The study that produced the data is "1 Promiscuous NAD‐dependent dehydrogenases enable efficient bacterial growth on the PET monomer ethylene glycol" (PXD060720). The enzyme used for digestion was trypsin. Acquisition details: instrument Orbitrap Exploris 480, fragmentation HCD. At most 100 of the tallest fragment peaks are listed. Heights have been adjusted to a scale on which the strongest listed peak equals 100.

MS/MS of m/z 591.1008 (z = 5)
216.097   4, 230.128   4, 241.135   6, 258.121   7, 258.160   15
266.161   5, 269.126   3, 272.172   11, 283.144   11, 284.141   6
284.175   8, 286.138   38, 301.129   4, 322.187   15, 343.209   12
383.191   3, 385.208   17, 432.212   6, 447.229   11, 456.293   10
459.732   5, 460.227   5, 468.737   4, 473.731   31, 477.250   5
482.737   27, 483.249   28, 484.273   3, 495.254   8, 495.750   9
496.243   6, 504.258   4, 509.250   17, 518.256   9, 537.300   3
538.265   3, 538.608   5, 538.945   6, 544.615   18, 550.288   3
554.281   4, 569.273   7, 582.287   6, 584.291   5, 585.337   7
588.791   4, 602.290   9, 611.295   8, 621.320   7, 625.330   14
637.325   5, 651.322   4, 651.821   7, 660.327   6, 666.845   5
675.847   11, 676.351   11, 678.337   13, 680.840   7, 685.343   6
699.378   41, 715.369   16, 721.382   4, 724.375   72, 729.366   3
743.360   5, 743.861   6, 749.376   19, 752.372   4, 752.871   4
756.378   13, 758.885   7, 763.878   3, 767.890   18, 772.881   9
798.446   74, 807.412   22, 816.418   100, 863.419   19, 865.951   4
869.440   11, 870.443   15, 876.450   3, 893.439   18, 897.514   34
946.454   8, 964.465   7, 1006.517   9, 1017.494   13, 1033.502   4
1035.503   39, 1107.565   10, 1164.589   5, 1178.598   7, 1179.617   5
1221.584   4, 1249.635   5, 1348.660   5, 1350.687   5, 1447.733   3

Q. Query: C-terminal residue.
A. Lysine, symbol K.

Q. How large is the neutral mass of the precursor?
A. 2950.468 Da, from (m/z − 1.00728) × 5.

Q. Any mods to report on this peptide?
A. No modification to report.

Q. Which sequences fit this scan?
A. IAHPMAGANTAWVPSPTAATLHATHYHK (very strong, 99%)

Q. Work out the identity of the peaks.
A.
y15++	816.418
y13++	724.375
b11	1035.503
b10-H2O++	473.731
y13+++	483.249
b10++	482.737
y15-H2O++	807.412
b9	863.419
b8	749.376
y7	893.439
y14++	767.890
y15+++	544.615
b11-H2O++	509.250
y13-H2O++	715.369
b3	322.187
y11++	625.330
b7	678.337
y6	756.378
b11-H2O	1017.494
y12++ M+1	676.351
y3	447.229
y12++	675.847
y9	1107.565
b11++	518.256
b12-H2O++	602.290
y8	1006.517
b12++	611.295
y2	284.175
b10-H2O	946.454
y8-NH3++	495.254
b6	621.320
b13-H2O++	651.821
y14-H2O++	758.885
b10	964.465
y10	1178.598
y5	685.343
b7-H2O	660.327
b15-H2O++	743.861
y4-NH3++	284.141
b9++	432.212
y4	584.291
y11	1249.635
y2-H2O	266.161
y12-H2O++	666.845
y12	1350.687
int(NT)	216.097
b15++	752.871
y9++	554.281
b12	1221.584
y16++	865.951
a8	721.382
int(HY)	301.129
y13	1447.733
int(PSPT)	383.191
Likely interfering peptide: DGLVVNEIAPR, 2+, precursor 591.83. Ions: y2 272.172, b3 286.138, y3 343.209, b4 385.208, y4 456.293, b5 484.273, y5 585.337, y6 699.378, y7 798.446, y8 897.514